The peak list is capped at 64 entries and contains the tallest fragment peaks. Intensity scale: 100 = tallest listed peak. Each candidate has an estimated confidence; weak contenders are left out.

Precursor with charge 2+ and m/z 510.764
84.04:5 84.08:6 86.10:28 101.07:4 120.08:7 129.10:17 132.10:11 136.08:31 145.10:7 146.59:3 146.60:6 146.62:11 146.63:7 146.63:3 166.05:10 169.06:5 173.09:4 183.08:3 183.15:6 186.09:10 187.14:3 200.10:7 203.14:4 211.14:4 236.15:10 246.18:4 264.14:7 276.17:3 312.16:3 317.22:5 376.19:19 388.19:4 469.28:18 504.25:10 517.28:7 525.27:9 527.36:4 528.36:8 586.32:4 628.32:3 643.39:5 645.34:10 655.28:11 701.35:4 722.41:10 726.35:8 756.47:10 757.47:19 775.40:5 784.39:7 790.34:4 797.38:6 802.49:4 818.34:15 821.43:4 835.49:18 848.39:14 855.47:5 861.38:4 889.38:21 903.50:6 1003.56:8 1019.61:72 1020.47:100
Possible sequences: {"AQLGFQPLM(ox)": 0.99}
Chemical formula: C46H73N11O13S
Theoretical neutral mass: 1019.5110 Da
Explained intensity: 17%
Bond coverage: 4 of 8
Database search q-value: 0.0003
Residues whose order the peaks leave open: A1-Q2, L3-F5, P7-L8
Peaks accounted for:
166.05	y1
376.19	y3
504.25	y4
821.43	y7
200.10	b2
517.28	b5
645.34	b6
855.47	b8
183.08	b2-NH3
84.04	imm(Q-NH3)
86.10	imm(L/I)
101.07	imm(Q)
120.08	imm(F)

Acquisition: The sample derives from Homo sapiens. Conditions of this sample: run type: fraction series; strain: SK-N-MC expressing HLA-A*02:01; material: cells; health: Ewing sarcoma; treatment: untreated; extract: HLA class I peptides (bb7.2 immunoprecipitation); fraction: 7. Was there a digestion step? No, the peptides were measured without protease treatment. The data come from Orbitrap Fusion.